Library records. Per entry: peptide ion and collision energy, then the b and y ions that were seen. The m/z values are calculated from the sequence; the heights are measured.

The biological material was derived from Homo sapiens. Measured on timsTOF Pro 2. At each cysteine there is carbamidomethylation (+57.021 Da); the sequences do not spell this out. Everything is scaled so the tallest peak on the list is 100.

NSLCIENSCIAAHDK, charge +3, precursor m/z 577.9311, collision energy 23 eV
315.166,44 [b3] 475.197,42 [b4] 541.273,53 [y5]
572.756,72 [y10++] 629.298,57 [y11++] 709.314,100 [y12++]
717.324,34 [b6] 765.856,55 [y13++] 814.388,49 [y7]
918.399,31 [b8] 1078.429,11 [b9] 1144.505,30 [y10]

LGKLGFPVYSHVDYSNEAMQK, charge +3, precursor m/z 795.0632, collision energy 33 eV
412.292,93 [b4] 477.249,75 [y4] 592.766,100 [y10++]
600.332,15 [b11++] 616.382,68 [b6] 649.866,94 [b12++]
807.367,32 [y7] 835.878,72 [y14++] 884.404,43 [y15++]
957.938,90 [y16++] 970.430,90 [y8] 986.449,58 [y17++]
989.489,61 [b18++] 1042.991,64 [y18++] 1085.457,63 [y9]
1107.038,23 [y19++] 1119.038,33 [b20++] 1184.525,31 [y10]

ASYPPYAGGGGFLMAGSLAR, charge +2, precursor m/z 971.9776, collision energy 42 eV
446.272,69 [y4] 503.294,61 [y5] 574.331,100 [y6]
679.309,32 [b6] 750.346,48 [b7] 818.455,48 [y8]
864.389,86 [b9] 1136.588,65 [y12] 1193.609,96 [y13]
1264.647,59 [y14] 1427.710,52 [y15]

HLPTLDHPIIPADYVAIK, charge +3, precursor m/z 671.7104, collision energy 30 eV
251.150,54 [b2] 331.234,8 [y3] 407.714,29 [b7++]
438.745,26 [y8++] 456.240,10 [b8++] 495.287,12 [y9++]
512.782,10 [b9++] 562.335,9 [b5] 569.324,42 [b10++]
593.366,13 [y5] 600.355,22 [y11++] 668.885,20 [y12++]
677.362,20 [b6] 708.393,4 [y6] 710.883,19 [b13++]
779.430,11 [y7] 782.940,12 [y14++] 792.414,9 [b14++]
814.421,23 [b7] 833.464,7 [y15++] 841.949,11 [b15++]
876.483,44 [y8] 877.467,13 [b16++] 881.991,100 [y16++]
934.009,5 [b17++] 938.533,3 [y17++] 989.567,19 [y9]
1024.557,7 [b9] 1102.651,9 [y10] 1137.641,2 [b10]
1199.703,7 [y11] 1305.731,6 [b12] 1564.873,4 [y14]

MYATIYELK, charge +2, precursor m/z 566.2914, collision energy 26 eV
260.197,26 [y2] 295.111,36 [b2] 366.148,32 [b3]
389.239,9 [y3] 552.303,47 [y4] 580.280,19 [b5]
665.387,29 [y5] 743.343,14 [b6] 766.435,69 [y6]
837.472,100 [y7] 872.386,42 [b7] 1000.535,45 [y8]

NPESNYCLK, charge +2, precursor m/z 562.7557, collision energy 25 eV
212.103,79 [b2] 260.197,68 [y2] 341.146,62 [b3]
420.228,56 [y3] 428.178,45 [b4] 542.221,32 [b5]
583.291,69 [y4] 697.334,53 [y5] 705.284,43 [b6]
784.366,100 [y6] 913.408,49 [y7] 1010.461,69 [y8]

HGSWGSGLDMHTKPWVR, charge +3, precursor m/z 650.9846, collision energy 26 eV
462.264,74 [y7++] 527.784,87 [y8++] 557.319,32 [y4]
583.246,35 [b11++] 670.351,90 [y11++] 697.817,53 [b13++]
742.377,50 [y13++] 782.358,100 [b8] 786.462,41 [y6]
878.933,63 [y15++] 897.385,38 [b9] 907.444,52 [y16++]
923.521,28 [y7] 1028.425,11 [b10] 1054.562,46 [y8]